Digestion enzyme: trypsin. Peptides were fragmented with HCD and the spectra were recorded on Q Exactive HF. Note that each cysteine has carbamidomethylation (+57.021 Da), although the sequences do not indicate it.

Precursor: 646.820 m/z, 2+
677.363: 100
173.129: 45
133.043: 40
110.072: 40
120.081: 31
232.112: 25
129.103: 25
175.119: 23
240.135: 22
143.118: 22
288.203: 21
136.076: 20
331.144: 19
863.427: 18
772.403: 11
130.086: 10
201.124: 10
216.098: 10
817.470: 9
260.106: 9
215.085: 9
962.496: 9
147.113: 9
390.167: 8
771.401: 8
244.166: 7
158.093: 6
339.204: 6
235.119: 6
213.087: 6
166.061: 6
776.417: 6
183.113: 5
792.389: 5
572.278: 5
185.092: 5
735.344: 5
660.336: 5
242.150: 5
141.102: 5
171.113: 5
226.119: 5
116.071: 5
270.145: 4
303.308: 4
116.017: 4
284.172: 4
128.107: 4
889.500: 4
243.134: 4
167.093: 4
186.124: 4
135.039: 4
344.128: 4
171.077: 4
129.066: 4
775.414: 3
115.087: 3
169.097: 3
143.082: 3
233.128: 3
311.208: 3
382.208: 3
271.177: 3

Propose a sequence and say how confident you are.
GICVADPYEIR [99%]

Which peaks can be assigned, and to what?
C(cam) immonium = 133.043, Y immonium = 136.076, a(2) = 143.118, y(1)-NH3 = 158.093, b(2) = 171.113, y(1) = 175.119, y(2)-NH3 = 271.177, y(2) = 288.203, b(3) = 331.144, PYE internal = 390.167, y(5)-NH3 = 660.336, y(5) = 677.363, y(6) = 792.389, y(7) = 863.427, y(8) = 962.496

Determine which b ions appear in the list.
b2 and b3.

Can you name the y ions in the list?
y1, y2, y5, y6, y7 and y8.

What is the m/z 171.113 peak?
m/z 171.113, ion b(2), the first 2 residues (GI), charge 1+.

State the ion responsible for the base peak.
m/z 677.363 represents y(5), namely the last 5 residues (PYEIR), charge 1+.